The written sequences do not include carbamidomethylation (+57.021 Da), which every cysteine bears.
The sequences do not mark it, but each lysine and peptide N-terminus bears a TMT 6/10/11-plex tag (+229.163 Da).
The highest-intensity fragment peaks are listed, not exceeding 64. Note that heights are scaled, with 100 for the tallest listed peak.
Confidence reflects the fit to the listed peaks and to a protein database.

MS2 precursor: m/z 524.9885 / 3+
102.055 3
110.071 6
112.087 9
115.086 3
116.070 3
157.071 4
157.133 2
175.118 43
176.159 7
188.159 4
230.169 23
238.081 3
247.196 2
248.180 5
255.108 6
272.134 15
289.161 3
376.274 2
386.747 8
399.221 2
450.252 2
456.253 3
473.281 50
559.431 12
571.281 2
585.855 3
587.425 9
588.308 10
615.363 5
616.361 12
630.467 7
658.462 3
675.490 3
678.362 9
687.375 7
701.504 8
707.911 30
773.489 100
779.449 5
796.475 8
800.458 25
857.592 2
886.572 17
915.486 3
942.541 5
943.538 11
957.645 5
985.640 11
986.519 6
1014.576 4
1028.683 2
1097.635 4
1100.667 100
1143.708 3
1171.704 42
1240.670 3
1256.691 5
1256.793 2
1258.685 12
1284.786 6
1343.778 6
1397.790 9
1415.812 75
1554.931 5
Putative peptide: KADLVDAINR
Confidence: 0.99
PTMs: only the fixed ones | Elemental formula: C63[13C]8H123N17[15N]2O20 | Cleavages seen: 9 of 9 | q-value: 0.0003 | From protein: DNA helicase (NEMVEDRAFT_v1g238226, A7RH48) | Location: 594-603 | Taxon: Nematostella vectensis
What each peak is: y1 at 175.12; y2 at 289.16; y4 at 473.28; y5 at 588.31; y6 at 687.38; y7 at 800.46; y8 at 915.49; y9 at 986.52; b1 at 587.43; b2 at 658.46; b3 at 773.49; b4 at 886.57; b5 at 985.64; b6 at 1100.67; b7 at 1171.70; b8 at 1284.79; y2-NH3 at 272.13; y4-NH3 at 456.25; y5-NH3 at 571.28; a1 at 559.43; a2 at 630.47; a5 at 957.65; a7 at 1143.71; a8 at 1256.79; int. ADLV at 399.22; imm. R-NH3 at 112.09; whole tag at 230.17

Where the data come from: Species: Nematostella vectensis. Conditions of this sample: material: decellularized mesoglea (extracellular matrix). Proteins were subjected to digestion with trypsin. Spectra from Q Exactive.